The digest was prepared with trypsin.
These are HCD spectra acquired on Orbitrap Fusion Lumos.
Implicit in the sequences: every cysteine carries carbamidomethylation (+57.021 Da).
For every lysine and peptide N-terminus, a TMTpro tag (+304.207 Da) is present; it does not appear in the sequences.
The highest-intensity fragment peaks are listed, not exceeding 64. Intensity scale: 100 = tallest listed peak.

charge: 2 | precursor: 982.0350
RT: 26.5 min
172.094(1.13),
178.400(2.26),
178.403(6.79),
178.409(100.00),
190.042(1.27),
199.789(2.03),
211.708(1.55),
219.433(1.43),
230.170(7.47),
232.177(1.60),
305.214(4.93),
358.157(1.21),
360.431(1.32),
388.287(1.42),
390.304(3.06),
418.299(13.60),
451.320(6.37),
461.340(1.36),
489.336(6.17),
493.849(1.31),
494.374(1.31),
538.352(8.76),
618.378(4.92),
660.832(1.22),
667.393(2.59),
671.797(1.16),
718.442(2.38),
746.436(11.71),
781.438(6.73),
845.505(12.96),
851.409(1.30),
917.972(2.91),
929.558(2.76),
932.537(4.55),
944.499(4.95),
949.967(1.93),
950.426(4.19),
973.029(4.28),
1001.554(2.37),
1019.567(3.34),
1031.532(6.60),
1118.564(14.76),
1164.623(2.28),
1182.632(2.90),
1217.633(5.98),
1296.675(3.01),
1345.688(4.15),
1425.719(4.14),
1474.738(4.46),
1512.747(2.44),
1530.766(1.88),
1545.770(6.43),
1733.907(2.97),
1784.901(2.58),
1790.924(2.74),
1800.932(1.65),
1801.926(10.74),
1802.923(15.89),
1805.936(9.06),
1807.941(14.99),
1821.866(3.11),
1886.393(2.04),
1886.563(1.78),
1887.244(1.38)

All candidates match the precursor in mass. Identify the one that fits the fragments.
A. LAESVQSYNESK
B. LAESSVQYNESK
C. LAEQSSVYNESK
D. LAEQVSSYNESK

The answer is LAEQVSSYNESK, option D. b and y ions matched to peaks: 18 for A, 16 for B, 18 for C and 22 for D.

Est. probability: 0.99
Annotation:
ion	m/z
intact tag	305.214
a1	390.304
b1	418.299
y1	451.320
a2	461.340
b2	489.336
y2	538.352
b3	618.378
y3	667.393
a4	718.442
b4	746.436
y4	781.438
b5	845.505
b6	932.537
y5	944.499
precursor-H2O++	973.029
b7-H2O	1001.554
b7	1019.567
y6	1031.532
y7	1118.564
b8-H2O	1164.623
b8	1182.632
y8	1217.633
b9	1296.675
y9	1345.688
b10	1425.719
y10	1474.738
b11	1512.747
y11	1545.770